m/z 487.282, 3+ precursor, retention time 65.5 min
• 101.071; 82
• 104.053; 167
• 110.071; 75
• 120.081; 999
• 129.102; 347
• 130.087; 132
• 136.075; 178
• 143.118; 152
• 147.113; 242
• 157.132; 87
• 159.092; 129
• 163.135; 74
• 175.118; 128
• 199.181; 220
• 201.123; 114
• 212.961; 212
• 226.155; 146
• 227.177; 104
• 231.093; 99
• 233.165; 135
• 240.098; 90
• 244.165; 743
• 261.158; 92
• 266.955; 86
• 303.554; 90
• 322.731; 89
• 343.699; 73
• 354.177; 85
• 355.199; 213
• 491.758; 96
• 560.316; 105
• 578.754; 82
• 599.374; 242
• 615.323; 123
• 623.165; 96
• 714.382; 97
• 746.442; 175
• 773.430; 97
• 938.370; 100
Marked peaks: 147.113: y1, 244.165: y2, 599.374: y5, 746.442: y6, 615.323: b5, 129.102: y1-H2O, 130.087: y1-NH3, 226.155: y2-H2O, 355.199: y3-H2O, 354.177: b3-NH3, 199.181: IL-CO internal, 227.177: IL internal, 233.165: FI-CO internal, 261.158: FI internal, 101.071: imm Q, 120.081: imm F
Possible sequences:
#1 NQKPFVFILEPK, strong, 90%
Elemental formula: C71H110N16O17 | Monoisotopic mass: 1458.8235 Da | Cleavages seen: 5 of 11 | Source protein: 1-phosphatidylinositol 4,5-bisphosphate phosphodiesterase gamma (PLCG2, A0AAA9S613) | Species: Bos taurus | Observed mass: 1458.824 Da | Order not fixed by the main ion series: N1-F5, I8-E10

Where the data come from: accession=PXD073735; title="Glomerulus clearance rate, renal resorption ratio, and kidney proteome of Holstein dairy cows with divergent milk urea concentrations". The sample originates from Bos taurus. Recorded for this sample: strain: German Holstein; material: kidney cortex and medulla; medium: total mixed ration, 15% crude protein. Protease used: trypsin. The measurements were made on Q Exactive HF.